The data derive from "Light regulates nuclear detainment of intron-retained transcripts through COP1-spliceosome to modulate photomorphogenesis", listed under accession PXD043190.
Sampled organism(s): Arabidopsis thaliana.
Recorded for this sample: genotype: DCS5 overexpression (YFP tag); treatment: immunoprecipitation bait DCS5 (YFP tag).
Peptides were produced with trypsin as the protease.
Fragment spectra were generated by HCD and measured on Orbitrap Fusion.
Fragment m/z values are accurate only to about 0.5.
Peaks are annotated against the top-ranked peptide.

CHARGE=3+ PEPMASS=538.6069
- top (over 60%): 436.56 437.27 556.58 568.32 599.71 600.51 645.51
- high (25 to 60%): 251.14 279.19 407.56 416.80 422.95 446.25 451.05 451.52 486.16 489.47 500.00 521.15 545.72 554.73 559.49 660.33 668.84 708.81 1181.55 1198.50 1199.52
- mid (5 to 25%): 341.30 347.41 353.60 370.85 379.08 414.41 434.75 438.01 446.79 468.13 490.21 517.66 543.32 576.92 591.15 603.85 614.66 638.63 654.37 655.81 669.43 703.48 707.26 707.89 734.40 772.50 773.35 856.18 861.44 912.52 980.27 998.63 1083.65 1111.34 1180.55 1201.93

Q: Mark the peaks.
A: y2 +IF (279.19), y11²⁺ (707.26), b4²⁺ (251.14), b6 +RD (772.50), b7²⁺ +E (451.05), b8 +P (998.63), b8²⁺ (500.00), b9²⁺ +L (556.58), b10 +S (1198.50), b10²⁺ (599.71), b11³⁺ +H (446.25), b10-H2O (1180.55)

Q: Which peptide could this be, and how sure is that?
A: SLHYRDEPLSHIF
Estimated confidence: firm

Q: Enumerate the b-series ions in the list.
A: b4, b6, b7, b8, b9, b10 and b11.

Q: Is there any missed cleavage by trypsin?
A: Yes: after R5 (1 in all).